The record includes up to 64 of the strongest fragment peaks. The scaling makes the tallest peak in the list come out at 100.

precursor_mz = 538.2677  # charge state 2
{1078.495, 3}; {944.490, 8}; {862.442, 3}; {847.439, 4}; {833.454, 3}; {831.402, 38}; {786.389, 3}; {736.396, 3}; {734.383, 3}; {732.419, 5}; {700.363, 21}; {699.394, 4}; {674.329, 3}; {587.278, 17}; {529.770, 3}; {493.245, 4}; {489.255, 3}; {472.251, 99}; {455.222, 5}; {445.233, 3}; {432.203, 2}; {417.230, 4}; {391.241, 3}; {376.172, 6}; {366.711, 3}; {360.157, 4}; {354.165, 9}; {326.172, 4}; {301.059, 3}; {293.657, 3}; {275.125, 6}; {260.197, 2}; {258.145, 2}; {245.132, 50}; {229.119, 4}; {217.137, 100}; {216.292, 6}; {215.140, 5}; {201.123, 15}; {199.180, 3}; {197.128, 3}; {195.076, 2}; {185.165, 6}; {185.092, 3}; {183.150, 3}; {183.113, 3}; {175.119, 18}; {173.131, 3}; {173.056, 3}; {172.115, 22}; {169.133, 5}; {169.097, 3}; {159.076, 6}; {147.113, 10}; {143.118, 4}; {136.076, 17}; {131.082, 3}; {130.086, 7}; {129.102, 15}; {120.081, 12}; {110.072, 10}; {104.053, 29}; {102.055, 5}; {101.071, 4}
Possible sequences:
- MLMLDPAER - 0.99
Mods: none
Intensity explained: 64%
Cleavages seen: 6 of 8
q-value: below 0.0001
Source protein: Peripheral plasma membrane protein CASK (CASK, O14936)
Residues: 256-264
Organism: Homo sapiens
Observed mass: 1074.521 Da
Labelled peaks: 102.055 imm E, 104.053 imm M, 169.097 int PA, 175.119 y1, 201.123 int LD-CO, 217.137 a2, 229.119 int LD, 245.132 b2, 326.172 int LDP, 360.157 int MLD, 376.172 b3, 455.222 y4-NH3, 472.251 y4, 489.255 b4, 587.278 y5, 700.363 y6, 831.402 y7, 944.490 y8
Probably co-isolated: HHITPLLSAVYEGHVSC(cam)VK (4+), giving 147.113 y1, 275.125 b2, 493.245 y4, 699.394 b6, 786.389 y7, 1078.495 y9

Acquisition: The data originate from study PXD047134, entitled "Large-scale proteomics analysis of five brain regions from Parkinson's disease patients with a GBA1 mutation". Derived from Homo sapiens. The sample: material: brain tissue; clinical group: idiopathic Parkinson's disease. Proteins were cut into peptides with trypsin. Data were collected with HCD fragmentation on Q Exactive HF.